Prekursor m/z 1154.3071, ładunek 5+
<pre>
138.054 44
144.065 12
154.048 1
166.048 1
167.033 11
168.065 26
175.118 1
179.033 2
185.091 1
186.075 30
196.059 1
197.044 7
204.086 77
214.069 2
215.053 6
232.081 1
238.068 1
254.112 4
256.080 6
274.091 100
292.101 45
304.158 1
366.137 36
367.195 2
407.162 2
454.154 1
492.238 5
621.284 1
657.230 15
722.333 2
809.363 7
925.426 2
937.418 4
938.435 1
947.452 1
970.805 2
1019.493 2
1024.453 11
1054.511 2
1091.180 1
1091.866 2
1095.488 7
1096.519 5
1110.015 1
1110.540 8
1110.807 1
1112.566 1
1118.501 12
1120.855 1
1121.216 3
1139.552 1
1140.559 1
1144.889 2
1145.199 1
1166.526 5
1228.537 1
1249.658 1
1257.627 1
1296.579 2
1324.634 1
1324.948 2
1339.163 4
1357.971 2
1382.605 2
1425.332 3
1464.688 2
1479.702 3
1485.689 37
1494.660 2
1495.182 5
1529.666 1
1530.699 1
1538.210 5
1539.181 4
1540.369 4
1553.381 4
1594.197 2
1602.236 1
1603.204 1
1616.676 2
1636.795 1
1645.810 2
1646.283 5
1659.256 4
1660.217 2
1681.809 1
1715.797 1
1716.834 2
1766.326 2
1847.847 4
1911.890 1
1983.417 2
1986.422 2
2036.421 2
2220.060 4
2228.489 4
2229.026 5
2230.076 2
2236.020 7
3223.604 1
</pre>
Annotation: 175.12 -> y1 +R | 304.16 -> y2 +E | 492.24 -> y4 +ST | 621.28 -> y5 +E | 722.33 -> y6 +T | 809.36 -> y7 +S | 937.42 -> y8 +Q | 1024.45 -> y9 +S | 1095.49 -> y10 +A | 1166.53 -> y11 +A | 1382.61 -> y13 +SE | 1529.67 -> y14 +F | 1616.68 -> y15 +S | 2236.02 -> y20 | 1118.50 -> y20^2 | 1494.66 -> y26^2 | 1538.21 -> y27^2 +S | 1602.24 -> y28^2 +Q | 1911.89 -> y33^2 | 185.09 -> b2 +SP | 925.43 -> b8 | 1139.55 -> b10 +TL | 2220.06 -> b19 | 1110.54 -> b19^2 | 1120.86 -> b29^3 | 1485.69 -> y26-H2O^2 | 254.11 -> b3-H2O | 367.20 -> b4-H2O | 1636.80 -> b28-NH3^2 | 138.05 -> ox HexNAc fragment | 144.07 -> ox HexNAc fragment | 168.07 -> ox HexNAc-2H2O | 186.08 -> ox HexNAc-H2O | 204.09 -> ox HexNAc | 274.09 -> ox NeuAc-H2O | 292.10 -> ox NeuAc | 366.14 -> ox HexHexNAc | 657.23 -> ox HexHexNAcNeuAc | 1553.38 -> Y1^3 | 1140.56 -> b10 isotope
Rank 1: SPSITFEYTLLQSPHMHHLPPVYYSFSEAASQSTESTER with O-linked sugar of composition HexNAc2Hex2NeuAc2 (+1312.455 Da) (unlocalised)
Confidence in the match: 90%
Neutral mass: 5766.499 Da

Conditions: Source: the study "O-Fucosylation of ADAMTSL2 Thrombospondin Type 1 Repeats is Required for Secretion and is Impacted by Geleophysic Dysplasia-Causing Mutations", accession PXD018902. The origin of the sample is Mus musculus. Sample details: strain: HEK293T (expression host); material: purified recombinant ADAMTSL2-Myc-6xHis protein. Digestion of the proteins employed trypsin. For these measurements the instrument was Q Exactive and fragmentation was done by HCD.